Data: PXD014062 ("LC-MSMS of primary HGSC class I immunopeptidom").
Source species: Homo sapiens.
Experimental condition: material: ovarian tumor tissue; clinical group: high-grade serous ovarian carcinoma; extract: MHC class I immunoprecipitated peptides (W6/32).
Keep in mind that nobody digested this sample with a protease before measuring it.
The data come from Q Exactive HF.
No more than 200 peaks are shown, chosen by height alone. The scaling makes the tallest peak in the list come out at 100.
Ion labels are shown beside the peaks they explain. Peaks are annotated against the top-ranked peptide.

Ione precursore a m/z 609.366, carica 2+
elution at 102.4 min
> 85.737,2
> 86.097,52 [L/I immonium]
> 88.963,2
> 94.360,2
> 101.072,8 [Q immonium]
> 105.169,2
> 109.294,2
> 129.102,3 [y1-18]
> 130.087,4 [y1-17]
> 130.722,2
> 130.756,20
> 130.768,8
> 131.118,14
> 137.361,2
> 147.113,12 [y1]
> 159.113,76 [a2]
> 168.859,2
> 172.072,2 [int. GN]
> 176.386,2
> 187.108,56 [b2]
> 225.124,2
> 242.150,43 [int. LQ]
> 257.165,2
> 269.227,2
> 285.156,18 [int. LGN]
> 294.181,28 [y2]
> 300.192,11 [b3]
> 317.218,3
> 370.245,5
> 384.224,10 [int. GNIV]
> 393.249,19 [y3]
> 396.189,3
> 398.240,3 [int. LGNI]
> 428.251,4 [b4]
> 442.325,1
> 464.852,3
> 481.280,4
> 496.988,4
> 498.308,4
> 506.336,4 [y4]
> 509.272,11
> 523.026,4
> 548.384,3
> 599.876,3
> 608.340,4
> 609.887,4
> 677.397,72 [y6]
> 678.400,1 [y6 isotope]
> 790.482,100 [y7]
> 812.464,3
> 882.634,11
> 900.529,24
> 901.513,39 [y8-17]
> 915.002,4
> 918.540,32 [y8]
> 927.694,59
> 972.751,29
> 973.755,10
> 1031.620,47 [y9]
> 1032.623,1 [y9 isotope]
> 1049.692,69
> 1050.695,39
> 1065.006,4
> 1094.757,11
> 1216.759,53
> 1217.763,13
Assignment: SVLQLGNIVFK
P(correct): 99%
Mods: none
Elemental formula: C57H96N14O15
Calculated monoisotopic mass: 1216.7180 Da
Matched intensity: 59%
Protein: Myosin-11 (MYH11, P35749)
Position in protein: 352-362
Neutral mass: 1216.717 Da
Order not shown by the fragments: S1-V2, G6-N7